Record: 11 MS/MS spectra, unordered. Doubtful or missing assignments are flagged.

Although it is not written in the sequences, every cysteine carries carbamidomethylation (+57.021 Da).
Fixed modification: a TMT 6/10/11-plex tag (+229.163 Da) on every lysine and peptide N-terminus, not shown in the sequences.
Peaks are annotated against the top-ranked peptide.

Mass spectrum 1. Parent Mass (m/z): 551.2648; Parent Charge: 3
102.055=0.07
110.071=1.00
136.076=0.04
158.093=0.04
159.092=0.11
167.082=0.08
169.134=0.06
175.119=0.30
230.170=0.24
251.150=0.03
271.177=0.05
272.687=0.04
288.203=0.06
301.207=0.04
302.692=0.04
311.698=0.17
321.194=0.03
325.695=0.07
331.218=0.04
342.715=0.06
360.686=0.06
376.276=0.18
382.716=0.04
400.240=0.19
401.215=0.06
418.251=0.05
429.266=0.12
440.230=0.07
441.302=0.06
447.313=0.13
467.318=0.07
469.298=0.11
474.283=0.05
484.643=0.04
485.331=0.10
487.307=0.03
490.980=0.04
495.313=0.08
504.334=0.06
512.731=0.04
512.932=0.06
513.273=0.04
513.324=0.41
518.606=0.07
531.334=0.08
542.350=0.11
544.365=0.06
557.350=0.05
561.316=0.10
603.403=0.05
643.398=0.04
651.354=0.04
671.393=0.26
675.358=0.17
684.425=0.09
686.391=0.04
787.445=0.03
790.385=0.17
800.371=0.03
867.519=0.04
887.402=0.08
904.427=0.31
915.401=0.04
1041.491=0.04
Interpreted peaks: 110.071 [imm(H)], 158.093 [y1-NH3], 159.092 [imm(W)], 175.119 [y1], 230.170 [whole tag], 251.150 [int. LH], 271.177 [y2-NH3], 288.203 [y2], 325.695 [b4-H3PO4^2+], 331.218 [b1], 382.716 [b5-H3PO4^2+], 400.240 [b2-H3PO4], 440.230 [b6-H3PO4^2+], 474.283 [y3], 512.731 [y8-NH3^2+], 513.324 [b3-H3PO4], 518.606 [precursor-H3PO4^3+], 561.316 [y4], 675.358 [y5], 790.385 [y6], 887.402 [y7-NH3], 904.427 [y7], 1041.491 [y8]
Candidate: TS(+79.97)LHNDNSWIR, probability 98%
Theoretical neutral mass: 1650.7718 Da
Intensity explained: 56%

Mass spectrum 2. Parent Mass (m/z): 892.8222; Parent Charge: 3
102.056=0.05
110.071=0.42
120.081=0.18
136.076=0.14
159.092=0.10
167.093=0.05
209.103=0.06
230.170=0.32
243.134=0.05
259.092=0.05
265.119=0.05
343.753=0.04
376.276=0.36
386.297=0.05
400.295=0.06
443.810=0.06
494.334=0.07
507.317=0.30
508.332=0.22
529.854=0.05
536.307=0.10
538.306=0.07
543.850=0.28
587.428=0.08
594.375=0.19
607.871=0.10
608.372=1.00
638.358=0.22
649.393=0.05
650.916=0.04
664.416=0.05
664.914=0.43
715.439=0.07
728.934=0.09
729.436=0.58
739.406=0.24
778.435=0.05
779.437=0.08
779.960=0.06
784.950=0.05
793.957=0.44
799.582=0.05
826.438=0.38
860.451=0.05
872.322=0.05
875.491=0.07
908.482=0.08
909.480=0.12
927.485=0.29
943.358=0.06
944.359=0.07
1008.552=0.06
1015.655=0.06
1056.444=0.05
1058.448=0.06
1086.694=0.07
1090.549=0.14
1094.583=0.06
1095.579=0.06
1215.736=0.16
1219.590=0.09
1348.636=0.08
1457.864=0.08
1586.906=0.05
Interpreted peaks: 102.056 [imm(E)], 136.076 [imm(Y)], 230.170 [whole tag], 243.134 [int. EL], 259.092 [int. EE], 265.119 [int. YT], 343.753 [b2^2+], 376.276 [y1], 400.295 [b3^2+], 443.810 [b4^2+], 507.317 [y2], 508.332 [b5^2+], 543.850 [b6^2+], 587.428 [b1], 608.372 [b7^2+], 638.358 [y3], 664.914 [b8^2+], 729.436 [b9^2+], 739.406 [y4], 784.950 [b10-H2O^2+], 793.957 [b10^2+], 799.582 [b3], 826.438 [y5], 875.491 [b11^2+], 909.480 [y6-H2O], 927.485 [y6], 1015.655 [b5], 1086.694 [b6], 1090.549 [y7], 1215.736 [b7], 1219.590 [y8], 1348.636 [y9], 1457.864 [b9], 1586.906 [b10]
Candidate: KVISEAELEEYTSTMMK, probability 99%
Theoretical neutral mass: 2675.4370 Da
Intensity explained: 73%
Source protein: Secretagogin (Scgn, F1LN07)

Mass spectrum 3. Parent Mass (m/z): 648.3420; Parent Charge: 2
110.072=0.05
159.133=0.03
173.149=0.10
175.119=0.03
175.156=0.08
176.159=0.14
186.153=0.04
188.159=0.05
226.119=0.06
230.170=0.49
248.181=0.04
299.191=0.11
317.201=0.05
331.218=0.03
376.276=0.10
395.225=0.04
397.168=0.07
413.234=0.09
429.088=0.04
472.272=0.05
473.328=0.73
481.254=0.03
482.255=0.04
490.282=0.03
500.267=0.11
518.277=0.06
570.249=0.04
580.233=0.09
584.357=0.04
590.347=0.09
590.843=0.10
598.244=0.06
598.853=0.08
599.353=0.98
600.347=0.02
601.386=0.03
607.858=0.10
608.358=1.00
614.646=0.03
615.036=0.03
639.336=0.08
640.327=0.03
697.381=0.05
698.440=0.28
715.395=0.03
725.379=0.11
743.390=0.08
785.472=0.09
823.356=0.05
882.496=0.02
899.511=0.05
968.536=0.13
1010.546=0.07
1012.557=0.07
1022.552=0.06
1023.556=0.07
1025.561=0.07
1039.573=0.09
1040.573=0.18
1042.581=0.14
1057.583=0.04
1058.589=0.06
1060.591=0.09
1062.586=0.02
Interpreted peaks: 226.119 [int. PQ], 230.170 [whole tag], 376.276 [y1], 397.168 [b1], 413.234 [b2-H3PO4], 473.328 [y2], 500.267 [b3-H3PO4], 570.249 [a3], 580.233 [b3-H2O], 584.357 [y3-NH3], 598.244 [b3], 599.353 [precursor-H3PO4^2+], 601.386 [y3], 639.336 [precursor-H2O^2+], 698.440 [y4], 725.379 [b5-H3PO4], 785.472 [y5], 823.356 [b5], 882.496 [y6-NH3], 899.511 [y6]
Candidate: S(+79.97)NSPQPK, probability 99%
Theoretical neutral mass: 1294.6688 Da
Intensity explained: 48%
Source protein: Serine/arginine repetitive matrix 2 (Srrm2, A0A8I6A2Y2)

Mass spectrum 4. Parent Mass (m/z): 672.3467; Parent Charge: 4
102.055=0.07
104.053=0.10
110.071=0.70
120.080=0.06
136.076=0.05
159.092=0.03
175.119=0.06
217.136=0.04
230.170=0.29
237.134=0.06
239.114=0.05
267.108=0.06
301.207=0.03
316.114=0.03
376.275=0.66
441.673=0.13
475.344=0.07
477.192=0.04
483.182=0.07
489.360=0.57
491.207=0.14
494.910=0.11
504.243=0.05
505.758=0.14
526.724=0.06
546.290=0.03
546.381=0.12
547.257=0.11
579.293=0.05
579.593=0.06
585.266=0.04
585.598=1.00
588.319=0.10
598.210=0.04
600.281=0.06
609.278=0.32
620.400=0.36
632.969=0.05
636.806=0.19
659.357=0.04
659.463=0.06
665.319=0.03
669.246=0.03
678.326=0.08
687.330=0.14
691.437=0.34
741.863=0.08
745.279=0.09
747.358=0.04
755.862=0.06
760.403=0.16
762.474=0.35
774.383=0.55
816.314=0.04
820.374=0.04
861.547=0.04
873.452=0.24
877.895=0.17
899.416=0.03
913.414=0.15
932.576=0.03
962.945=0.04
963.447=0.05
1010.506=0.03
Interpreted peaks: 102.055 [imm(E)], 104.053 [imm(M)], 110.071 [imm(H)], 120.080 [imm(F)], 230.170 [whole tag], 237.134 [int. VH], 239.114 [int. TH], 267.108 [int. HE], 301.207 [b1], 316.114 [int. EAD], 376.275 [y1], 483.182 [int. DTHE], 489.360 [y2], 504.243 [b12^3+], 505.758 [b8^2+], 547.257 [b13^3+], 579.293 [b9^2+], 585.598 [b14^3+], 588.319 [b4], 609.278 [b15^3+], 620.400 [y3], 636.806 [b10^2+], 659.357 [b5], 678.326 [b11-H2O^2+], 687.330 [b11^2+], 691.437 [y4], 755.862 [b12^2+], 762.474 [y5], 774.383 [b6], 820.374 [b13^2+], 861.547 [y6], 873.452 [b7], 877.895 [b14^2+], 913.414 [b15^2+], 932.576 [y7], 962.945 [b16^2+], 963.447 [b16^2+ M+1], 1010.506 [b8]
Candidate: ATGEADVHFDTHEDAVAAMLK, probability 99%
Theoretical neutral mass: 2685.3474 Da
Intensity explained: 81%
Source protein: G-rich sequence factor 1 (Grsf1, A0A8I6G4I5)

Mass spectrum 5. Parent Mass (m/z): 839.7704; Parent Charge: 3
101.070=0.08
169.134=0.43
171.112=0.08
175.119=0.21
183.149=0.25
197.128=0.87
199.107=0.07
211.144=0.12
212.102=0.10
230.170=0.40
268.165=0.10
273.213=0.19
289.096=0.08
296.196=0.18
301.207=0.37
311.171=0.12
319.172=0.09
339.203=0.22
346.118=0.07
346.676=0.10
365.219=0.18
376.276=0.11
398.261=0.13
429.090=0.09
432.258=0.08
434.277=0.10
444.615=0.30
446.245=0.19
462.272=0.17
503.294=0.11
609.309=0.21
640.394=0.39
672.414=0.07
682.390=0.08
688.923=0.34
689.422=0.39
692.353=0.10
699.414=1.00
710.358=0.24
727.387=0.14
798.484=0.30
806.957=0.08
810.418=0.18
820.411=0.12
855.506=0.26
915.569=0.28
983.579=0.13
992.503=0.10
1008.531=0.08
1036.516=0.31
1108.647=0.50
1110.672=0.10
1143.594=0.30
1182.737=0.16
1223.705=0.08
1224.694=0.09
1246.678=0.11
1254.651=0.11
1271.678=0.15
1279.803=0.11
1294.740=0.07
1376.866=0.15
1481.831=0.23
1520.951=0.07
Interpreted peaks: 101.070 [imm(Q)], 175.119 [y1], 230.170 [whole tag], 268.165 [int. PVA], 296.196 [int. VPV], 319.172 [y3], 339.203 [int. PIQ], 346.118 [int. CQG], 432.258 [y4], 446.245 [b2], 503.294 [y5], 609.309 [b3], 682.390 [y7-NH3], 692.353 [b4-H2O], 699.414 [y7], 710.358 [b4], 798.484 [y8], 820.411 [b5-H2O], 855.506 [y9], 1036.516 [b7], 1143.594 [y11]
Candidate: SEYTQPTPIQCQGVPVALSGR, probability 99%
Theoretical neutral mass: 2516.2896 Da
Intensity explained: 37%
Source protein: ATP-dependent RNA helicase DDX42 (Ddx42, A0A8I5ZLP6)

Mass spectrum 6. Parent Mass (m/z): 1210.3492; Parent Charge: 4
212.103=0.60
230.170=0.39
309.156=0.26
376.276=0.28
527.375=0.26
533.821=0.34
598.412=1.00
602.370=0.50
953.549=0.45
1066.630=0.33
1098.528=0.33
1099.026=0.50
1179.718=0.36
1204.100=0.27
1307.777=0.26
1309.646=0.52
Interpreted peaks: 212.103 [int. PN], 230.170 [whole tag], 309.156 [int. PNP], 376.276 [y1], 527.375 [b3], 598.412 [b4], 602.370 [y3], 953.549 [b7], 1066.630 [b8], 1098.528 [y17-H3PO4^2+], 1099.026 [y17-H3PO4^2+ M+1], 1179.718 [b9], 1307.777 [b11]
Candidate: ALLAPEELIGAVNCENSLPNPLPEQEAECPEDARLS(+79.97)PEK, probability 60%

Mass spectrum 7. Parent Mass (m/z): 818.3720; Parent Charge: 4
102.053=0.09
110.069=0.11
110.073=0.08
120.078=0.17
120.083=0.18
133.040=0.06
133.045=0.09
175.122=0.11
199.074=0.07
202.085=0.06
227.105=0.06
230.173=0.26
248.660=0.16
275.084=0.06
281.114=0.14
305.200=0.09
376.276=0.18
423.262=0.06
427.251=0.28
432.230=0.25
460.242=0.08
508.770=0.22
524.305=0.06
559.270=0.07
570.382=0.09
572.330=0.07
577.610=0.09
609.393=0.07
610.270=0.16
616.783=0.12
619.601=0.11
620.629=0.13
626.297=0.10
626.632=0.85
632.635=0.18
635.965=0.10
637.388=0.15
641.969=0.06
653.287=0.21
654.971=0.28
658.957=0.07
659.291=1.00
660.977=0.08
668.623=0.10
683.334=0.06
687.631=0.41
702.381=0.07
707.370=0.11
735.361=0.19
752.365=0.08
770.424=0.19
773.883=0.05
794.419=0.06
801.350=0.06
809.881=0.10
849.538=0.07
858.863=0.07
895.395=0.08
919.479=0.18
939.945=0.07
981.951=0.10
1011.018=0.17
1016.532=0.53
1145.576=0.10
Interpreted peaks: 102.053 [imm(E)], 110.069 [imm(H)], 120.083 [imm(F)], 175.122 [y1], 427.251 [b3-H3PO4], 460.242 [y7^2+], 508.770 [y8^2+], 524.305 [b4-H3PO4], 572.330 [y4], 637.388 [b5-H3PO4], 707.370 [a5], 735.361 [b5], 895.395 [b6], 919.479 [y7], 1016.532 [y8], 1145.576 [y9]
Candidate: AGS(+79.97)PLCNSNLQDSEEDVEPPSYHLFR, probability 90%
Theoretical neutral mass: 3269.4539 Da
Intensity explained: 26%

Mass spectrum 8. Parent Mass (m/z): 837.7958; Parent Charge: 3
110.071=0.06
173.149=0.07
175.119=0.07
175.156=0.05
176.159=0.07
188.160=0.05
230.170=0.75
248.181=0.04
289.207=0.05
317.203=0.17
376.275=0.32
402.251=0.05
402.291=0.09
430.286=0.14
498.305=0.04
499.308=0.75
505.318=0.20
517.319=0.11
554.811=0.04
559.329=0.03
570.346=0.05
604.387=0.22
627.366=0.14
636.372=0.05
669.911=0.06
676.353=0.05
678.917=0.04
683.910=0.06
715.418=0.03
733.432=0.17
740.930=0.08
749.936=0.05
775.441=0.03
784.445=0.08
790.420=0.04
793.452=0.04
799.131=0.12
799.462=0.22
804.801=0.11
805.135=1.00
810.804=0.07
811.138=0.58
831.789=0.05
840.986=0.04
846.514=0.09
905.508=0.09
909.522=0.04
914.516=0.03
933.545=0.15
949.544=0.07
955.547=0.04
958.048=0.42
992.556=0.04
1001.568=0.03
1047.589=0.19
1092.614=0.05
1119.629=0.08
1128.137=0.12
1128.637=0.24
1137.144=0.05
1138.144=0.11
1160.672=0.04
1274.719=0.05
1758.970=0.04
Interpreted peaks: 230.170 [whole tag], 289.207 [a1], 317.203 [b1], 376.275 [y1], 402.291 [a2], 430.286 [b2], 499.308 [b3-H3PO4], 505.318 [y2], 554.811 [b6^2+], 570.346 [b7-H3PO4^2+], 604.387 [y3], 627.366 [b8-H3PO4^2+], 676.353 [b8^2+], 683.910 [b9-H3PO4^2+], 715.418 [y4-H2O], 733.432 [y4], 740.930 [b10-H3PO4^2+], 784.445 [b11-H3PO4^2+], 805.135 [precursor-H3PO4^3+], 831.789 [precursor-H2O^3+], 840.986 [b12-H3PO4^2+], 846.514 [y5], 905.508 [b13-H3PO4^2+], 909.522 [y12^2+], 933.545 [y6], 949.544 [y13-NH3^2+], 958.048 [y13^2+], 992.556 [y14-H3PO4^2+], 1047.589 [y7], 1160.672 [y8], 1274.719 [y9]
Candidate: SLS(+79.97)PGKENINSLEVEK, probability 99%
Theoretical neutral mass: 2510.3602 Da
Intensity explained: 67%
Source protein: Pinin (Pnn, D3ZAY8)

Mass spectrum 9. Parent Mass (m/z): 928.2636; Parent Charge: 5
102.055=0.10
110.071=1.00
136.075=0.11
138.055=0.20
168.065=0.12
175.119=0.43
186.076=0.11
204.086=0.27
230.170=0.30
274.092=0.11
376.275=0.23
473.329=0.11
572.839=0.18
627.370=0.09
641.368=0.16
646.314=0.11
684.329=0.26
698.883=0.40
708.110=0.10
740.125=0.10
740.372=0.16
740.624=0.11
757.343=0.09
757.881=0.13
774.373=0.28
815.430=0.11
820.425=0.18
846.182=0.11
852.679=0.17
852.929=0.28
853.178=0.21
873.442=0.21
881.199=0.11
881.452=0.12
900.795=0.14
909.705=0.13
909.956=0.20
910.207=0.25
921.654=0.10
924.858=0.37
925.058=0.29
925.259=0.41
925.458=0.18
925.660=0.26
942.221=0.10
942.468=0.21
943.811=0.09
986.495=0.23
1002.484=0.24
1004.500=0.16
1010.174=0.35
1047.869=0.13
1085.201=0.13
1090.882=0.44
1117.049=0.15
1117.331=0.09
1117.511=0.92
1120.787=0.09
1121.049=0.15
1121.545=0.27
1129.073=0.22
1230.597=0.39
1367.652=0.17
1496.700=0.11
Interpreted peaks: 102.055 [imm(E)], 110.071 [imm(H)], 175.119 [y1], 230.170 [whole tag], 572.839 [b6^2+], 641.368 [b7^2+], 646.314 [y5], 684.329 [y11^2+], 698.883 [b8^2+], 757.343 [y6-NH3], 774.373 [y6], 820.425 [b11^2+], 873.442 [y7], 900.795 [b18^3+], 924.858 [precursor-NH3^5+], 925.058 [precursor-NH3^5+ M+1], 925.259 [precursor-NH3^5+ M+2], 925.458 [precursor-NH3^5+ M+3], 986.495 [b20^3+], 1002.484 [y8], 1010.174 [b21^3+], 1047.869 [b22^3+], 1090.882 [b23^3+], 1117.511 [y9], 1230.597 [y10], 1367.652 [y11], 1496.700 [y12]
Candidate: KELNSNHDGADETSEKEQQEAIEHIDEVQNEIDR, probability 90%
Theoretical neutral mass: 4636.2733 Da
Intensity explained: 59%

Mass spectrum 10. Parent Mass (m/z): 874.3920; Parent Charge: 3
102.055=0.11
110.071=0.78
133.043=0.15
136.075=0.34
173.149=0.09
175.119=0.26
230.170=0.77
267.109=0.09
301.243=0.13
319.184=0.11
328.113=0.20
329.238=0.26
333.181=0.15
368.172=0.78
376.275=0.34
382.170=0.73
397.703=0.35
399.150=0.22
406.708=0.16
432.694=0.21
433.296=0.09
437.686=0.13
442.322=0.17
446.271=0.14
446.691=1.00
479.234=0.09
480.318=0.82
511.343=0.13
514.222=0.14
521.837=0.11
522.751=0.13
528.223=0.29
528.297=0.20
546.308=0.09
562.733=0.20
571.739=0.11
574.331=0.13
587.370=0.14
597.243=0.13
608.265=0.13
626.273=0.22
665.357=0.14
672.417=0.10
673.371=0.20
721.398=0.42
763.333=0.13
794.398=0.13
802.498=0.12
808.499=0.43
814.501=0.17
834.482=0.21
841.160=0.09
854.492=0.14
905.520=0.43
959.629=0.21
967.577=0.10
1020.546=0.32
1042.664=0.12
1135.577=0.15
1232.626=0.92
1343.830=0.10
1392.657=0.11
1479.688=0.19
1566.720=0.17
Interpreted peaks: 102.055 [imm(E)], 110.071 [imm(H)], 133.043 [imm(C(cam))], 136.075 [imm(Y)], 175.119 [y1], 230.170 [whole tag], 267.109 [int. HE], 328.113 [int. PDD], 333.181 [b5-H3PO4^2+], 382.170 [b5^2+], 397.703 [b6-H3PO4^2+], 399.150 [int. PDDA], 437.686 [b6-H2O^2+], 446.271 [y4], 446.691 [b6^2+], 479.234 [b7-H3PO4^2+], 522.751 [b8-H3PO4^2+], 528.223 [b7^2+], 528.297 [b4-H3PO4], 562.733 [b8-H2O^2+], 571.739 [b8^2+], 574.331 [y5], 608.265 [b4-H2O], 626.273 [b4], 665.357 [b5-H3PO4], 721.398 [y6], 763.333 [b5], 794.398 [b6-H3PO4], 834.482 [y7], 905.520 [y8], 1020.546 [y9], 1135.577 [y10], 1232.626 [y11], 1392.657 [y12], 1479.688 [y13], 1566.720 [y14]
Candidate: S(+79.97)GTAHEYSSCPDDAIFQSLAR, probability 95%
Theoretical neutral mass: 2620.1468 Da
Intensity explained: 64%
Source protein: Carboxypeptidase E (Cpe, P15087)

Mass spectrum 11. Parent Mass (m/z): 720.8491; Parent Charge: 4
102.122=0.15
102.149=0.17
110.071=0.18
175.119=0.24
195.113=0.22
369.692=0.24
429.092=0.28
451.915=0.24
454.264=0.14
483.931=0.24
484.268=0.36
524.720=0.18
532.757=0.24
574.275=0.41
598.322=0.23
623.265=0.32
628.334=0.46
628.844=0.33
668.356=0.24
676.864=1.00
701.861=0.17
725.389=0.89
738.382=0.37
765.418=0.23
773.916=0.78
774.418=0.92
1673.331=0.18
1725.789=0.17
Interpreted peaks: 110.071 [imm(H)], 175.119 [y1], 195.113 [int. PP], 369.692 [b6-H3PO4^2+], 454.264 [b2], 483.931 [y13^3+], 484.268 [y13^3+ M+1], 524.720 [b8^2+], 532.757 [b9-H3PO4^2+], 598.322 [b4], 623.265 [b10-H2O^2+], 628.334 [y11^2+], 668.356 [y12-NH3^2+], 676.864 [y12^2+], 725.389 [y13^2+], 738.382 [b6-H3PO4], 773.916 [y14^2+], 774.418 [y14^2+ M+1]
Candidate: SHSGAS(+79.97)PDNTAPPPPPPRPQPSHSR, probability 80%; SHS(+79.97)GASPDNTAPPPPPPRPQPSHSR, probability 5%
The fragments leave the site open.

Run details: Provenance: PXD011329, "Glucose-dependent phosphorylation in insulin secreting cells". This sample is of Rattus norvegicus origin. Peptides were generated by digestion with trypsin. Spectra from LTQ Orbitrap Elite.